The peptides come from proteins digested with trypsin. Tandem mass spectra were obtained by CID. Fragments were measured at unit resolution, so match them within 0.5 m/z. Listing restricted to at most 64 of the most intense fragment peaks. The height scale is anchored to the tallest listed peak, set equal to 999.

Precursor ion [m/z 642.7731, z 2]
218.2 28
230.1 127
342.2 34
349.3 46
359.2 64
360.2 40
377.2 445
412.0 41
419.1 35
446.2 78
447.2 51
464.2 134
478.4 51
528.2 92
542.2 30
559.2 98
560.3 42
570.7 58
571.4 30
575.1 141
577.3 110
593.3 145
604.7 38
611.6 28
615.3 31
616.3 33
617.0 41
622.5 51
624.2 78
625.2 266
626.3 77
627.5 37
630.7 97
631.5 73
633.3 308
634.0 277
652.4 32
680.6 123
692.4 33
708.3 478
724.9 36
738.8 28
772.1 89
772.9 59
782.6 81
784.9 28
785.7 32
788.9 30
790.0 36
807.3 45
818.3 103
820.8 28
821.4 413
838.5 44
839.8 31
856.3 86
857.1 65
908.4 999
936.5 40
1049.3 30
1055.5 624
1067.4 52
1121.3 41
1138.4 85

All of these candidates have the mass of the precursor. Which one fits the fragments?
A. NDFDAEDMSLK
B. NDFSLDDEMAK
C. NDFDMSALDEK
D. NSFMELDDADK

Candidate B.

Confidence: 99%
Fragment annotation: y2 218.2, b2 230.1, b3-H2O 359.2, b3 377.2, b4-H2O 446.2, b4 464.2, y4 478.4, y9²⁺ 528.2, b5-H2O 559.2, b5 577.3, y5 593.3, precursor-H2O²⁺ 633.3, b6 692.4, y6 708.3, b7 807.3, y7 821.4, y8 908.4, b8 936.5, y9 1055.5, b9 1067.4, b10 1138.4